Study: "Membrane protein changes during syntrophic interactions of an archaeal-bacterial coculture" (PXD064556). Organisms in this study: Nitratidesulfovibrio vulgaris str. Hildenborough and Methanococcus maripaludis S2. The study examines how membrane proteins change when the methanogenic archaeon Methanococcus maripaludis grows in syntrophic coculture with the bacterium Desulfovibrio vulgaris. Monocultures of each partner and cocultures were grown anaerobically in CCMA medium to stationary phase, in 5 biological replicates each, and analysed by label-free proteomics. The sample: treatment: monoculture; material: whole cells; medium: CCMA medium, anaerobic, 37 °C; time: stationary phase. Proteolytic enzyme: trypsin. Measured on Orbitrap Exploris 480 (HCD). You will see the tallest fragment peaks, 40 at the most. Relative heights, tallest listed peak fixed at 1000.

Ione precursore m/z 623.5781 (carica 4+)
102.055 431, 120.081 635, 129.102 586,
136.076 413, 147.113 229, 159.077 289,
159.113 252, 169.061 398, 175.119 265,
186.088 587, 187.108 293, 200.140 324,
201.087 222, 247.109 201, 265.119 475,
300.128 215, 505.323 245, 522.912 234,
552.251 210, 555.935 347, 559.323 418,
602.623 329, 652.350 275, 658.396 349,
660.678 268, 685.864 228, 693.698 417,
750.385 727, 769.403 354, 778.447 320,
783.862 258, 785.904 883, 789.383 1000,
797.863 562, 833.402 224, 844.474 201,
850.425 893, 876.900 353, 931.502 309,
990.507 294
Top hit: GQNLVGYRHYPDDVVDKFIQK
Confidence in the match: 90%
Theoretical neutral mass: 2490.2656 Da; Bond coverage: 7 of 20; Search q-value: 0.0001; Protein: Pyruvate carboxylase subunit B (pycB, Q6M0D1); Location: 82-102; Order not shown by the fragments: G1-Q2, G6-Y10, P11-V15, D16-Q20
Assigned peaks:
147.113: y1
778.447: y6
652.350: y11++
990.507: y16++
660.678: y16+++
693.698: y17+++
769.403: y19+++
186.088: b2
300.128: b3
129.102: y1-H2O
169.061: b2-NH3
120.081: imm F
136.076: imm Y